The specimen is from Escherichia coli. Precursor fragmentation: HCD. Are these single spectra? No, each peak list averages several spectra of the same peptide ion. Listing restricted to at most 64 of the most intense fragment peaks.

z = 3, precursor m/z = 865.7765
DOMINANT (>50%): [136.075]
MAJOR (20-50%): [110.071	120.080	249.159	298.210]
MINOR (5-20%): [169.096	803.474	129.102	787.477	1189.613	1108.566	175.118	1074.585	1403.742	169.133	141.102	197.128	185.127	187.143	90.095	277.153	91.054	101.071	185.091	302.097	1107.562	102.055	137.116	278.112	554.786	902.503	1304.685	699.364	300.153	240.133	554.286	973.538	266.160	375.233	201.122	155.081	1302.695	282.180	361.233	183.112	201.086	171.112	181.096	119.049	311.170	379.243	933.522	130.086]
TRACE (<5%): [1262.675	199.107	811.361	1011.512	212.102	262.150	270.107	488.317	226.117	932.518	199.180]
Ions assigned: {"E immonium": 102.06, "Y immonium": 136.08, "y1": 175.12, "a2": 249.16, "y2": 262.15, "b2": 277.15, "int(GEL)": 300.15, "int(DGE)": 302.10, "y3": 375.23, "y4": 488.32}
Possible identities: {"LYTTNADGELITIDTADNK(cm)ILSR": "weak"}